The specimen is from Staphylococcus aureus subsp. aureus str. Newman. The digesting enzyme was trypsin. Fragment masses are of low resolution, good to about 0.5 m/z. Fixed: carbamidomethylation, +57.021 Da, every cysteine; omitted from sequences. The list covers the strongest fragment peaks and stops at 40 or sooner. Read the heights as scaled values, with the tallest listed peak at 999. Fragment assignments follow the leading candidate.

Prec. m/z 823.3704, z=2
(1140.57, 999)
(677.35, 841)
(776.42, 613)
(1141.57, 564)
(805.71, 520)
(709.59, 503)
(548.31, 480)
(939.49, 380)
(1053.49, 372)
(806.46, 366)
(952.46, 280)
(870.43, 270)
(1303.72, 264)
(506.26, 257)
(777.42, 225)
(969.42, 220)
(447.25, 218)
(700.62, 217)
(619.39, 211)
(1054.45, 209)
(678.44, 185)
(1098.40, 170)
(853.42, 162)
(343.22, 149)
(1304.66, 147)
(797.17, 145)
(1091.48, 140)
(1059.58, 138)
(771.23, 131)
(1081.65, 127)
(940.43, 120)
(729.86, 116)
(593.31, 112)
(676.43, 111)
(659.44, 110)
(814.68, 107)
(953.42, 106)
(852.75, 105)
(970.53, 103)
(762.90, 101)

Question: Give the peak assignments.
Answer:
447.25 → y4
548.31 → y5
677.35 → y6
776.42 → y7
939.49 → y8
1053.49 → y9
1140.57 → y10
1303.72 → y11
709.59 → y12²⁺
343.22 → b3
506.26 → b4
593.31 → b5
870.43 → b7
969.42 → b8
1098.40 → b9
853.42 → b7-NH3
952.46 → b8-NH3
814.68 → precursor-H2O²⁺
678.44 → y6+i
777.42 → y7+i
940.43 → y8+i
953.42 → b8-NH3+i
970.53 → b8+i
1054.45 → y9+i
1141.57 → y10+i
1304.66 → y11+i

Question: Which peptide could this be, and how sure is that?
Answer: DLNYSNYVETGNEK, 0.99

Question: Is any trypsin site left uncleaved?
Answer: There are none.

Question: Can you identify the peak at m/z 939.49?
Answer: At m/z 939.49: y8, corresponding to the last 8 residues (YVETGNEK), charge 1+.